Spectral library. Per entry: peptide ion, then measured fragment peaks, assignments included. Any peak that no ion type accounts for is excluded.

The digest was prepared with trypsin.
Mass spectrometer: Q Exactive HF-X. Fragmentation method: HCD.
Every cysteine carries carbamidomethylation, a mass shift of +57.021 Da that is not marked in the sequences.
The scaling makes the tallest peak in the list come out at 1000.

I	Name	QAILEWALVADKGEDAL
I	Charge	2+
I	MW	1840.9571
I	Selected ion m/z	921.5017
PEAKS
172.110 : 215 = a2
182.095 : 106 = b2-H2O
187.074 : 93 = internal-AD
200.106 : 655 = b2
243.137 : 237 = internal-LE
285.196 : 129 = a3
295.180 : 153 = b3-H2O
296.164 : 166 = b3-NH3
313.191 : 1000 = b3
408.265 : 90 = b4-H2O
409.250 : 254 = b4-NH3
426.278 : 165 = b4
500.259 : 107 = internal-LEWA
537.312 : 135 = b5-H2O
538.295 : 303 = b5-NH3
555.322 : 192 = b5
632.332 : 260 = y6
724.378 : 174 = b6-NH3
741.398 : 100 = b6
747.362 : 342 = y7
794.432 : 113 = b7-H2O
795.417 : 212 = b7-NH3
811.424 : 96 = b15-H2O^2
812.443 : 185 = b7
818.399 : 695 = y8
899.461 : 210 = y9-H2O
917.469 : 491 = y9
925.527 : 102 = b8
1030.555 : 433 = y10
1101.593 : 499 = y11
1192.644 : 135 = b11-H2O
1287.674 : 448 = y12
1416.720 : 274 = y13
1529.807 : 249 = y14
$$$$
Confidence: confident, 99%